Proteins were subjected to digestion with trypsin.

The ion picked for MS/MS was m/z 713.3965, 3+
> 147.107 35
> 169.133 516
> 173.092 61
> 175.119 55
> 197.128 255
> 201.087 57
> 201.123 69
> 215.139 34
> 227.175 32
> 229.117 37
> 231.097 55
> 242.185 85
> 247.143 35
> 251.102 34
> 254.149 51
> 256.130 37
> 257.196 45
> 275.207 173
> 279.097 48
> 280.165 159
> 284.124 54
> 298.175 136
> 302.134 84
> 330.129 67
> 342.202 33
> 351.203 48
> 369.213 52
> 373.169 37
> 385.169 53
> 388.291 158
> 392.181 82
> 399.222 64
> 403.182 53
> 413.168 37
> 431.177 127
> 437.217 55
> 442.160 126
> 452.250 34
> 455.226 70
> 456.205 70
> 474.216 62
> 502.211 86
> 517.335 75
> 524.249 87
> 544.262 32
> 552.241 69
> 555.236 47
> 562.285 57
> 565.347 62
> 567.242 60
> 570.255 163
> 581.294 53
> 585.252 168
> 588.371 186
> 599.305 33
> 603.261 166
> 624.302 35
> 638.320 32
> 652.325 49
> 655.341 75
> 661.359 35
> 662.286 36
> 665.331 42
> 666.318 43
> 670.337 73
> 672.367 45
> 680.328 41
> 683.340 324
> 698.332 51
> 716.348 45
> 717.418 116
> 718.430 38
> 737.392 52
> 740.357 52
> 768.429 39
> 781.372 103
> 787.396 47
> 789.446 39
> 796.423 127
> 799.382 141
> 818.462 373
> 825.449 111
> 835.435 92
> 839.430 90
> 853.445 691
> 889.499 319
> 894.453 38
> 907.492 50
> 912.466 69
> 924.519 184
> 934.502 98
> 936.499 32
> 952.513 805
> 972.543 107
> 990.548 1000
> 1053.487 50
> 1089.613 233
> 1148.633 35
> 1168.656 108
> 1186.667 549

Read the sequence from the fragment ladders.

The precursor ion (m/z 713.3965, charge 3+) has a neutral mass of 2137.168 Da.

y series, reading in from the C-terminus, initial value water plus a proton (19.018):
y2 275.207: +256.189 = perhaps K + K
y3 388.291: +113.084 = L/I
y4 517.335: +129.044 = E
y5 588.371: +71.036 = A
y6 717.418: +129.047 = E
y7 818.462: +101.044 = T
y8 889.499: +71.037 = A
y9 990.548: +101.049 = T
y10 1089.613: +99.065 = V
y11 1186.667: +97.054 = P
Beyond the last y ion, up to the whole peptide (MH+): 951.51 = an unread stretch

For the b series, read from the N-terminus and start from a proton (1.007):
b 455.226: +454.219 = an unread stretch
b 570.255: +115.029 = D
b 683.340: +113.085 = L/I
b 796.423: +113.083 = L/I
b 853.445: +57.022 = G
b 952.513: +99.068 = V
b 1148.633: +196.120 = a gap that could be P + V

From these steps alone: [gap 454.219]DLLGVPVTATEAEL[gap 256.189]. I and L are not distinguished.

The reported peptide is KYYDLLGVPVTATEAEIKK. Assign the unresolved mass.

- KYY: calculated 454.222, observed 454.219
- KK: calculated 256.190, observed 256.189
The whole peptide comes to 2137.167 Da, against 2137.168 measured.

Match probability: 99%
Fragment assignments: 169.133: internal VP-CO | 173.092: internal TA | 197.128: internal VP | 201.087: internal EA | 201.123: internal VT | 227.175: internal LL | 229.117: internal DL | 231.097: internal TE | 242.185: internal IK | 251.102: internal YD-CO | 254.149: internal GVP | 257.196: y2-H2O+ | 275.207: y2+ | 279.097: internal YD | 280.165: internal PVT-H2O | 284.124: internal ATE-H2O | 298.175: internal PVT | 302.134: internal ATE | 330.129: internal EAE | 342.202: internal DLL | 369.213: internal PVTA | 373.169: internal ATEA | 388.291: y3+ | 392.181: internal YDL | 399.222: internal DLLG | 403.182: internal TATE | 431.177: internal TEAE | 437.217: b3-H2O+ | 442.160: internal YYD | 455.226: b3+ | 517.335: y4+ | 552.241: b4-H2O+ | 570.255: b4+ | 588.371: y5+ | 599.305: internal PVTATE | 655.341: a5+ | 665.331: b5-H2O+ | 666.318: b5-NH3+ | 683.340: b5+ | 717.418: y6+ | 768.429: a6+ | 796.423: b6+ | 818.462: y7+ | 825.449: a7+ | 835.435: b7-H2O+ | 853.445: b7+ | 889.499: y8+ | 924.519: a8+ | 934.502: b8-H2O+ | 952.513: b8+ | 972.543: y9-H2O+ | 990.548: y9+ | 1089.613: y10+ | 1148.633: b10+ | 1168.656: y11-H2O+ | 1186.667: y11+